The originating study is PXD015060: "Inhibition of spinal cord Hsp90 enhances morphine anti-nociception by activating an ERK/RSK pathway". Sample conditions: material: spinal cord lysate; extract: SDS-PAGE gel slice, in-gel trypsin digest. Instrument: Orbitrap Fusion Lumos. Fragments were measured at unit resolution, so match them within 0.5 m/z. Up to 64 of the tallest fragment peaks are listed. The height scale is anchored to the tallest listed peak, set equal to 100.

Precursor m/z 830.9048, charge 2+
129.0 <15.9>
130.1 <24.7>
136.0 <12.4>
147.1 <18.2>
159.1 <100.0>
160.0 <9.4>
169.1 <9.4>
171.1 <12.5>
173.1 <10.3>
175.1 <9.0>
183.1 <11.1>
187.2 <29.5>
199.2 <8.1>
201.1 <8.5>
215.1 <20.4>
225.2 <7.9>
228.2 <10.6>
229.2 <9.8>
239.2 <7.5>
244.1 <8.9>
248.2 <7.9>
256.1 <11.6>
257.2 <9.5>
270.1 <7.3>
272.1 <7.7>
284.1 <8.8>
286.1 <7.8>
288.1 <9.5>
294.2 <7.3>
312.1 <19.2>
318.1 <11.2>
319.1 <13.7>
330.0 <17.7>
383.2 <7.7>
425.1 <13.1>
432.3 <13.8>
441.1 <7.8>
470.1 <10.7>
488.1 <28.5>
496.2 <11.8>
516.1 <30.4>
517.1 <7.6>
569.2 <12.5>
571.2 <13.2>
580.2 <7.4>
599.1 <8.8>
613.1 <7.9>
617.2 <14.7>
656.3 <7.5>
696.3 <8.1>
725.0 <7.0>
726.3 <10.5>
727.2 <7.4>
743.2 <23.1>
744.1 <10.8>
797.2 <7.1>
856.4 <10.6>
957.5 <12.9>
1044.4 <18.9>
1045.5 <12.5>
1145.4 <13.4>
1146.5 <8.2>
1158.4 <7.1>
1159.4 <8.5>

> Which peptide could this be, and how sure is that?
[Ammonia-loss]-QSMWTSTISSHLATK - 99%

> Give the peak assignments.
y1-H2O (129.0); y1 (147.1); immonium W (159.1); a2 (171.1); b2 (199.2); y2 (248.2); b3-H2O (312.1); y3 (319.1); b3 (330.0); y4 (432.3); a4 (488.1); b4 (516.1); b4 M+1 (517.1); y5 (569.2); b5-H2O (599.1); b5 (617.2); y6 (656.3); y7-NH3 (726.3); y7 (743.2); y7 M+1 (744.1); y8 (856.4); y9 (957.5); y10 (1044.4); y10 M+1 (1045.5); y11 (1145.4); y11 M+1 (1146.5)

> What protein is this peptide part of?
Dihydropteridine reductase (Qdpr, Q8BVI4), residues 107 to 121.

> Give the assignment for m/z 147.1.
Ion y1 is the peak at m/z 147.1: the last residue (K), charge 1+.

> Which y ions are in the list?
y1, y2, y3, y4, y5, y6, y7, y8, y9, y10 and y11.

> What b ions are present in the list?
b2, b3, b4 and b5.